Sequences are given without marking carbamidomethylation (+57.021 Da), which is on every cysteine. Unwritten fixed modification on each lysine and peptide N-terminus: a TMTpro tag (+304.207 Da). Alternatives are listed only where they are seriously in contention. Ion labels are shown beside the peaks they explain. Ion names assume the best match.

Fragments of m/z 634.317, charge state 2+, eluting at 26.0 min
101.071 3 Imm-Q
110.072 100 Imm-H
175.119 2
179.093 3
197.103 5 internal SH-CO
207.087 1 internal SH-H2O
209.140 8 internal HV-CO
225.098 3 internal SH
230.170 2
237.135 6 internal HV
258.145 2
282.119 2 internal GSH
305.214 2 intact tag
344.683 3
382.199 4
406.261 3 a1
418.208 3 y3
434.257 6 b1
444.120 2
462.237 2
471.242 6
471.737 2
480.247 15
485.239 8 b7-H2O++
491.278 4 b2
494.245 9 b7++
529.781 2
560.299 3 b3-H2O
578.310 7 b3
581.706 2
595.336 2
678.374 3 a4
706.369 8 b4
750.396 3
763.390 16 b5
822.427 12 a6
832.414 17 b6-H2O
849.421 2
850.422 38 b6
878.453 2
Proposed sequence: EGSQGSHVY (99%)
Modified residues: only the fixed ones
Elemental formula: C48[13C]7H83N13[15N]2O19
Bond coverage: 7 of 8
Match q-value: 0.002
Protein: Alpha-2-macroglobulin (A2M, Q7SIH1)
Precursor neutral mass: 1266.619 Da
Specificity: one end was not made by the enzyme

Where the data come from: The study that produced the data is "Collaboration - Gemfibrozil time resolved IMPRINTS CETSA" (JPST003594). The sample comes from Homo sapiens. The proteins underwent trypsin digestion. Instrument used: Q Exactive. Fragmentation used: HCD.